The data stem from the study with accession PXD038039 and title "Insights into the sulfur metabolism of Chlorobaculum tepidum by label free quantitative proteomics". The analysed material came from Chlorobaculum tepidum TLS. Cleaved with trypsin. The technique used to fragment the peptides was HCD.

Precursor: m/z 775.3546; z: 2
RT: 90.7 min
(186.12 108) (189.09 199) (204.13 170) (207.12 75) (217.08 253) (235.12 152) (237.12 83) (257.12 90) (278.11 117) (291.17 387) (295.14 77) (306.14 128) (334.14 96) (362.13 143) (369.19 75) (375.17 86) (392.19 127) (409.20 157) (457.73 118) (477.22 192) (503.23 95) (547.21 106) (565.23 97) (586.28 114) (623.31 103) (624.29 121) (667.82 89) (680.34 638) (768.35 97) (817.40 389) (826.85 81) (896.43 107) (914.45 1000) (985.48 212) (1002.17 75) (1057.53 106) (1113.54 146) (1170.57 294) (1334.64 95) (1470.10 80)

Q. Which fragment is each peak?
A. 204.13 is y2, 291.17 is y3, 623.31 is y7, 680.34 is y8, 817.40 is y9, 409.20 is y9^2, 914.45 is y10, 457.73 is y10^2, 985.48 is y11, 1113.54 is y13, 1170.57 is y14, 217.08 is b2, 565.23 is b6, 186.12 is y2-H2O, 896.43 is y10-H2O, 362.13 is b3-H2O, 547.21 is b6-H2O, 189.09 is a2, 207.12 is internal PH-CO, 235.12 is internal PH, 257.12 is internal GGAA, 278.11 is internal YGG, 306.14 is internal AFS, 477.22 is internal PHGGGA

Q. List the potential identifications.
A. DTYGGAAPHGGGAFSGK
Estimated confidence: confident